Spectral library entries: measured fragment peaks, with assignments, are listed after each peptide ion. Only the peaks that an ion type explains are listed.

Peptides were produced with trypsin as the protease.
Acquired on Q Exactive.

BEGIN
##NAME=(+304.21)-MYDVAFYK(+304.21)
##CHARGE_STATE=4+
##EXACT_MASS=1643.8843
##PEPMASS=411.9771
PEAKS
104.053;10 = M immonium, 136.075;100 = Y immonium, 187.107;8 = int(DV-CO), 191.117;14 = int(AF-CO),
215.102;6 = int(DV), 219.113;3 = int(AF), 279.097;9 = int(YD), 286.139;3 = int(DVA),
305.208;8 = whole tag, 307.691;1 = y2²⁺, 408.253;4 = a1, 436.247;25 = b1,
451.314;39 = y1, 571.322;1 = a2, 599.312;3 = b2, 614.375;12 = y2,
714.338;32 = b3, 761.443;1 = y3, 813.414;5 = b4, 832.481;1 = y4,
884.433;3 = b5
END
ID confidence: secure, 99%

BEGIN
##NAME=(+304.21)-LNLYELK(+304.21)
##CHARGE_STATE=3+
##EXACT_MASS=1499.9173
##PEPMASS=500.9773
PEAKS
102.055;6 = E immonium, 136.076;100 = Y immonium, 228.133;2 = int(NL), 282.700;4 = y2²⁺,
305.208;12 = whole tag, 418.291;27 = b1, 451.314;49 = y1, 504.337;5 = a2,
532.335;77 = b2, 564.397;22 = y2, 617.423;12 = a3, 645.419;41 = b3,
675.429;4 = y3-H2O, 693.435;11 = y3, 808.479;7 = b4, 856.500;2 = y4,
937.517;6 = b5
END
ID confidence: secure, 99%

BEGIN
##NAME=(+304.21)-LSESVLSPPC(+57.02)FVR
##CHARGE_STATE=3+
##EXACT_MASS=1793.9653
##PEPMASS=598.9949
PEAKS
102.055;23 = E immonium, 158.092;8 = y1-NH3, 175.119;69 = y1, 201.122;8 = int(LS),
258.090;9 = int(PC(+57.02)), 305.208;14 = whole tag, 339.672;14 = y5²⁺, 388.197;41 = y6²⁺,
418.292;80 = b1, 421.256;9 = y3, 505.323;13 = b2, 634.365;50 = b3,
678.337;72 = y5, 703.389;74 = b4-H2O, 721.397;81 = b4, 775.391;100 = y6,
802.454;26 = b5-H2O, 820.468;42 = b5, 862.419;56 = y7, 975.505;26 = y8
END
ID confidence: secure, 99%

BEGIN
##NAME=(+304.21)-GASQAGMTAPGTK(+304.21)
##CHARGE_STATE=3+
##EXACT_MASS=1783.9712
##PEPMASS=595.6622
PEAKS
101.071;3 = Q immonium, 104.053;39 = M immonium, 127.087;10 = int(PG-CO), 129.066;3 = int(AG),
155.081;20 = int(PG), 215.084;21 = int(MT-H2O), 233.095;4 = int(MT), 256.129;4 = int(PGT),
272.106;33 = int(GMT-H2O), 290.116;4 = int(GMT), 296.191;4 = y3-H2O²⁺, 305.209;11 = whole tag,
344.717;21 = y4-H2O²⁺, 353.721;39 = y4²⁺, 362.230;13 = b1, 405.272;4 = a2,
433.267;32 = b2, 451.315;25 = y1, 502.289;5 = b3-H2O, 520.298;17 = b3,
534.356;3 = y2-H2O, 552.361;17 = y2, 609.383;30 = y3, 630.351;9 = b4-H2O,
648.358;50 = b4, 688.427;4 = y4-H2O, 706.435;100 = y4, 719.394;38 = b5,
776.417;78 = b6, 907.454;17 = b7, 990.484;12 = b8-H2O, 1079.528;4 = b9
END
ID confidence: secure, 99%

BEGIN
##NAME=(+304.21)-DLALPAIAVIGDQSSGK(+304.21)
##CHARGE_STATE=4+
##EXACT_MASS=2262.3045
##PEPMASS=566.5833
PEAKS
101.071;19 = Q immonium, 127.050;7 = int(SG-H2O), 141.102;26 = int(PA-CO), 143.117;8 = int(AV-CO),
145.061;7 = int(SG), 169.097;45 = int(PA), 171.112;12 = int(AV), 173.056;9 = int(GD),
185.128;11 = int(LA), 216.098;5 = int(QS), 244.092;8 = int(DQ), 282.180;22 = int(ALP),
284.196;8 = int(IAV), 286.141;8 = int(IGD), 305.210;15 = whole tag, 353.218;35 = int(ALPA),
420.237;43 = b1, 451.315;41 = y1, 452.282;24 = int(PAIAV), 505.327;9 = a2,
508.338;46 = y2, 533.322;38 = b2, 576.364;13 = a3, 595.370;30 = y3,
604.358;100 = b3, 682.401;20 = y4, 689.446;5 = a4, 717.441;57 = b4,
793.433;7 = y5-NH3, 885.530;25 = b6, 982.509;9 = y7, 1069.649;6 = b8
END
ID confidence: secure, 99%